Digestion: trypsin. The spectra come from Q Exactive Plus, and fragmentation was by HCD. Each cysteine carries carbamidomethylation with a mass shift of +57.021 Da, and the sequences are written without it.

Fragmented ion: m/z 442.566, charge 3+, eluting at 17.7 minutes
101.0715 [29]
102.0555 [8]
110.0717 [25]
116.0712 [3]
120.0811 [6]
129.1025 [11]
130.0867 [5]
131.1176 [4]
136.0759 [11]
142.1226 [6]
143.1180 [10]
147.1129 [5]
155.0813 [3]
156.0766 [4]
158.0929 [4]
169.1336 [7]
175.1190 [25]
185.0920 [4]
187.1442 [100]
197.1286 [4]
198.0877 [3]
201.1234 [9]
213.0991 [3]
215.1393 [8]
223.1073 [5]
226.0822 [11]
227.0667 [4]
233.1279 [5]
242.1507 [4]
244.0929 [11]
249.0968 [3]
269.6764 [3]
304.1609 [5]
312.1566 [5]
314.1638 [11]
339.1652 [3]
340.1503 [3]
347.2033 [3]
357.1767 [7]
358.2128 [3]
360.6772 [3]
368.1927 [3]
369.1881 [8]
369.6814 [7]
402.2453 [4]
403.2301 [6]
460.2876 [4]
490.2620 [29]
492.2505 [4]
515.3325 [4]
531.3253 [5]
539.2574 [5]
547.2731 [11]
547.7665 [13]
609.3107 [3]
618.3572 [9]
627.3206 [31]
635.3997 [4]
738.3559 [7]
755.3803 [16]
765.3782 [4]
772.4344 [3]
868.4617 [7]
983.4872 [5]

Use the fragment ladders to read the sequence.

The 3+ precursor ion, m/z 442.566, has neutral mass 1324.676 Da.

Stepping through the y ions from the C-terminus, beginning from water plus a proton (19.018):
y1 175.1190: +156.1012 = R
y2 304.1609: +129.0419 = E
y3 403.2301: +99.0692 = V
y4 490.2620: +87.0319 = S
y5 627.3206: +137.0586 = H
y6 755.3803: +128.0597 = Q
y7 868.4617: +113.0814 = L/I
y8 983.4872: +115.0255 = D
Subtract the last y ion from the whole peptide (MH+): 342.20 = a gap, perhaps R + W

These steps get as far as [342.20 Da]DLQHSVER, leaving the gaps open. I and L are not distinguished.

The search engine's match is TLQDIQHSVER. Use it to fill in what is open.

342.20: TLQ, 342.190 by calculation
Whole peptide: calculated 1324.674 Da, measured 1324.676.

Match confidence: secure, 99%
Fragment assignments:
175.1190  y_1 +R
304.1609  y_2 +E
403.2301  y_3 +V
490.2620  y_4 +S
627.3206  y_5 +H
314.1638  y_5++
755.3803  y_6 +Q
868.4617  y_7 +I
983.4872  y_8 +D
492.2505  y_8++
215.1393  b_2 +TL
158.0929  y_1-NH3
609.3107  y_5-H2O
738.3559  y_6-NH3
369.1881  y_6-H2O++
369.6814  y_6-NH3++
547.2731  y_9-H2O++
547.7665  y_9-NH3++
197.1286  b_2-H2O
187.1442  a_2
242.1507  internal-LQ
244.0929  internal-QD
357.1767  internal-LQD
101.0715  immonium Q
102.0555  immonium E
110.0717  immonium H